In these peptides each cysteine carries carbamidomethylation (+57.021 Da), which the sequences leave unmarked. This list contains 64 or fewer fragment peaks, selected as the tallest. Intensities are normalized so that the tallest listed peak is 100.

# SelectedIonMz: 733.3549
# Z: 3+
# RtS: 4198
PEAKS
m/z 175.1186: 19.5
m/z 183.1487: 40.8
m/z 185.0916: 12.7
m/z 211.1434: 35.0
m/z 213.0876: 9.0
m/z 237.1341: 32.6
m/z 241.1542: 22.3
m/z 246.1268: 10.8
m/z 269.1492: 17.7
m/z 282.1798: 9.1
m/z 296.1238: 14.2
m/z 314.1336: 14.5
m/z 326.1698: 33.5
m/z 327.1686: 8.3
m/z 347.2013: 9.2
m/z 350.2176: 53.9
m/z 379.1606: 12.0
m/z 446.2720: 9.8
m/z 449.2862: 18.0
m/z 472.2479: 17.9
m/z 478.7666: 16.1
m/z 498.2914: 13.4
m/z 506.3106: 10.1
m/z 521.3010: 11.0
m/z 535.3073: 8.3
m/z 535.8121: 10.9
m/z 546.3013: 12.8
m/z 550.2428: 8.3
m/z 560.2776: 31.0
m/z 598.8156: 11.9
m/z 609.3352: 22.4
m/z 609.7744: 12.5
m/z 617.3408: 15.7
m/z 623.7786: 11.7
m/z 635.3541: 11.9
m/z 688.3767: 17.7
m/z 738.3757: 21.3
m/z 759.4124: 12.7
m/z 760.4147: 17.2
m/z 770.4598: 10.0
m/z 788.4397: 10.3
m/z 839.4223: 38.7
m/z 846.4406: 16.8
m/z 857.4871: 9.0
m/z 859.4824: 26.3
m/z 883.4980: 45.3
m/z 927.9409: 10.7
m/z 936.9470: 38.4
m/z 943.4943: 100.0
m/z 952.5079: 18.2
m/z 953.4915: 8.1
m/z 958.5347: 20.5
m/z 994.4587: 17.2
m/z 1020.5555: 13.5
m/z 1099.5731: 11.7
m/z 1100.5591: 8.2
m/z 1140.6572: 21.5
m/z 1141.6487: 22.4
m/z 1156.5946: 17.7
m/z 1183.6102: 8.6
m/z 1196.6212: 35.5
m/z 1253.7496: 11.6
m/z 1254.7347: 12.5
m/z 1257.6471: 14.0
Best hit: [Delta:H(2)C(2)]-IADPEHDHTGFLTEYVATR (85%)
Error: -0.5 ppm
Bonds covered: 12 of 18
Species: Mus musculus
Observed mass: 2197.043 Da
Order not fixed by the main ion series: I1-A2, P4-H8, A17-T18
Fragment assignments: 175.1186 y1, 183.1487 a2, 211.1434 b2, 326.1698 b3, 347.2013 y3, 446.2720 y4, 550.2428 b10 2+, 609.3352 y5, 623.7786 b11 2+, 738.3757 y6, 839.4223 y7, 927.9409 y16-H2O 2+, 936.9470 y16 2+, 952.5079 y8, 994.4587 y17 2+, 1099.5731 y9, 1156.5946 y10, 1257.6471 y11

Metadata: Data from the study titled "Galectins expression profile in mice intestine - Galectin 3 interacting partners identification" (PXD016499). The sample was taken from Mus musculus. Sample conditions: strain: C57BL/6; material: jejunum enterocytes. Proteins were subjected to digestion with trypsin. Fragmentation was carried out by HCD.